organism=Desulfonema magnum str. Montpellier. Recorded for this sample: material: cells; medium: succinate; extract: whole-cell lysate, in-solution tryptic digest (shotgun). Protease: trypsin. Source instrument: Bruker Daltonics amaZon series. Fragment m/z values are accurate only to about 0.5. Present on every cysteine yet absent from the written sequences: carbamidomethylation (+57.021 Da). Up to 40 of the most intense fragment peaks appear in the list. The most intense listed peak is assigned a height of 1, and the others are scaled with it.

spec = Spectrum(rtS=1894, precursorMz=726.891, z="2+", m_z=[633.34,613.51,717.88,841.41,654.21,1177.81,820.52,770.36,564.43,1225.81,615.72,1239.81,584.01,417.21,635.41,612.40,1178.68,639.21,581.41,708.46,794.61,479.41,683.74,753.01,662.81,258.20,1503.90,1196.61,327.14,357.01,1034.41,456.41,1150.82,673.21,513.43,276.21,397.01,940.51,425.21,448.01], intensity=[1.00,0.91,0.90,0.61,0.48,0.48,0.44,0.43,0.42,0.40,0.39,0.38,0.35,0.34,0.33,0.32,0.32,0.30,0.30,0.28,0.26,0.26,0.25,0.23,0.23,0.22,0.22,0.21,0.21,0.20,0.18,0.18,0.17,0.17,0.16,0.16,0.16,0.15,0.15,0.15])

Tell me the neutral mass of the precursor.
Take the m/z, subtract 1.00728, multiply what remains by 2, and you get 1451.767 Da.

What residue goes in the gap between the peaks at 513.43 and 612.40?
A residue mass of 99.07, that of valine (V), matches the observed gap of 98.97.

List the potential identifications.
VKVGEVAHPMEEK (0.99)

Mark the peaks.
258.20 → y2-H2O
276.21 → y2
327.14 → b3
513.43 → b5
612.40 → b6
613.51 → y11²⁺
633.34 → y5
717.88 → precursor-H2O²⁺
770.36 → y6
820.52 → b8
841.41 → y7
940.51 → y8
1225.81 → y11

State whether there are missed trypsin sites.
The missed-cleavage count is 1, with no cut after K2.

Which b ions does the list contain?
b3, b5, b6 and b8.